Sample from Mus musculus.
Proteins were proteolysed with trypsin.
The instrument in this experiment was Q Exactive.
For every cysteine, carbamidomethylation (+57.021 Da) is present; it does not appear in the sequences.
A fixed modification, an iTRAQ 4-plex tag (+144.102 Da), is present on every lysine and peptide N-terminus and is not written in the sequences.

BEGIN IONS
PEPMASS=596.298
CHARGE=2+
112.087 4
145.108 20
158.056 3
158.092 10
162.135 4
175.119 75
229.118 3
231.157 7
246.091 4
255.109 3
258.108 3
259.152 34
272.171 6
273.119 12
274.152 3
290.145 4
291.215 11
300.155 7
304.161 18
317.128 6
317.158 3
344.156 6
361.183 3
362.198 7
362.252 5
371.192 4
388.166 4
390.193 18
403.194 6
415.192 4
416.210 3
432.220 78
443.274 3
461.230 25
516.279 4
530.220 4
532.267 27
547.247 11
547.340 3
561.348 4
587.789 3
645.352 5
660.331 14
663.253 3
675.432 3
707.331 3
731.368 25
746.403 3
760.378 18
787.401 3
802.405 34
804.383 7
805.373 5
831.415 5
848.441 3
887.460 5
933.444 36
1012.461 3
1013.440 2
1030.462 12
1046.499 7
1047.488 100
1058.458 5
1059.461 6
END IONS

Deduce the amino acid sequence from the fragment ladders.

The precursor ion at m/z 596.298 carries charge 2+, so its neutral mass is 1190.581 Da.

Reading the y ions from the C-terminus, with water plus a proton (19.018) as the start:
y1 175.119: +156.101 = R
y2 290.145: +115.026 = D
y3 361.183: +71.038 = A
y4 432.220: +71.037 = A
y5 547.247: +115.027 = D
y6 660.331: +113.084 = L/I
y7 731.368: +71.037 = A
y8 802.405: +71.037 = A
y9 933.444: +131.039 = M
From: last y ion; to: whole peptide (MH+); difference: 258.14 = N with the terminal +144.10

b series, read from the N-terminus, starting from a proton (1.007):
b1 259.152: +258.145 = N with the terminal +144.10
b2 390.193: +131.041 = M
b3 461.230: +71.037 = A
b4 532.267: +71.037 = A
b5 645.352: +113.085 = L/I
b6 760.378: +115.026 = D
b7 831.415: +71.037 = A
Subtract the last b ion from the whole peptide (MH+, less water): 342.16 = a gap that may be R + W (this step gives no order)

The sequence assigned to this spectrum is NMAALDAADR, and its computed mass is 1190.584 Da. The ladders do not distinguish L from I.

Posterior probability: 99%
Interpreted peaks:
112.09	immonium R-NH3
145.11	cleaved tag
158.09	y1-NH3
175.12	y1
229.12	int(LD)
231.16	a1
258.11	int(DAA)
259.15	b1
273.12	y2-NH3
290.15	y2
300.16	int(ALD)
344.16	y3-NH3
361.18	y3
362.20	a2
371.19	int(AALD)
390.19	b2
415.19	y4-NH3
432.22	y4
461.23	b3
530.22	y5-NH3
532.27	b4
547.25	y5
587.79	parent-NH3 2+
645.35	b5
660.33	y6
731.37	y7
760.38	b6
802.41	y8
831.42	b7
933.44	y9